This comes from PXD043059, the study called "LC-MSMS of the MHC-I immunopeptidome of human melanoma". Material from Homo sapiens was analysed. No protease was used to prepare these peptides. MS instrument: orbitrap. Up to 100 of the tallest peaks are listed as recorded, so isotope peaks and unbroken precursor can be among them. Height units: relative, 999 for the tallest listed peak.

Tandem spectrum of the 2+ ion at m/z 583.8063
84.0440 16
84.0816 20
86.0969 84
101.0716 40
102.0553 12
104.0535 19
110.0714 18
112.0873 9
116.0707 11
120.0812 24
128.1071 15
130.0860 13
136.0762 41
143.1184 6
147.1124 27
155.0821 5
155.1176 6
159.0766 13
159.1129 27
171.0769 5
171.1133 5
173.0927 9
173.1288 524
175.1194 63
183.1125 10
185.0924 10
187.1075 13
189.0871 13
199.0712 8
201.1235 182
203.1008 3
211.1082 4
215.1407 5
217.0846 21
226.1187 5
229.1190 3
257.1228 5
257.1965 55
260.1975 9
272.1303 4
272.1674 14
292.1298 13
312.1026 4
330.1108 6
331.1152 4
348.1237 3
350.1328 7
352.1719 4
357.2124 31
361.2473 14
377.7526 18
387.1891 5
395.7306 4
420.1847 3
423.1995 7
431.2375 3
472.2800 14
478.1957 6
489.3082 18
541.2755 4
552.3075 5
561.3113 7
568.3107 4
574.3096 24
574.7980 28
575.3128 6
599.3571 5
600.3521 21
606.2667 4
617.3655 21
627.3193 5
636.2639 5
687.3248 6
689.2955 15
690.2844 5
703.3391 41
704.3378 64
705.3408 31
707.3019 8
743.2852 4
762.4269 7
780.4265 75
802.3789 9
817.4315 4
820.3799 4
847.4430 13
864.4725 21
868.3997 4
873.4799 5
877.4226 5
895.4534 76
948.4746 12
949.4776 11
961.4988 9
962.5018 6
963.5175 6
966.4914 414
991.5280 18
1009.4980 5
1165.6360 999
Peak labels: 147.1124 y(1); 260.1975 y(2); 361.2473 y(3); 489.3082 y(4); 617.3655 y(5); 780.4265 y(6); 895.4534 y(7); 966.4914 y(8); 201.1235 b(2); 387.1891 b(4); 130.0860 y(1)-NH3; 472.2800 y(4)-NH3; 599.3571 y(5)-H2O; 762.4269 y(6)-H2O; 948.4746 y(8)-H2O; 183.1125 b(2)-H2O; 173.1288 a(2); 574.7980 precursor-H2O 2+; 143.1184 int VA-CO; 171.1133 int VA; 215.1407 int TI; 257.1228 int QQ; 292.1298 int YQ; 350.1328 int ADY; 478.1957 int ADYQ; 84.0440 imm. Q-NH3; 84.0816 imm. K-NH3; 86.0969 imm. L/I; 101.0716 imm. Q; 136.0762 imm. Y; 949.4776 y(8)-H2O isotope
Best match: TVADYQQTIK
Confidence: 0.99
Precursor error: +0.1 ppm; Matched intensity: 48%; Cleavages seen: 8 of 9; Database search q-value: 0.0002; Observed mass: 1165.598 Da; Stretches of unproven order: T1-V2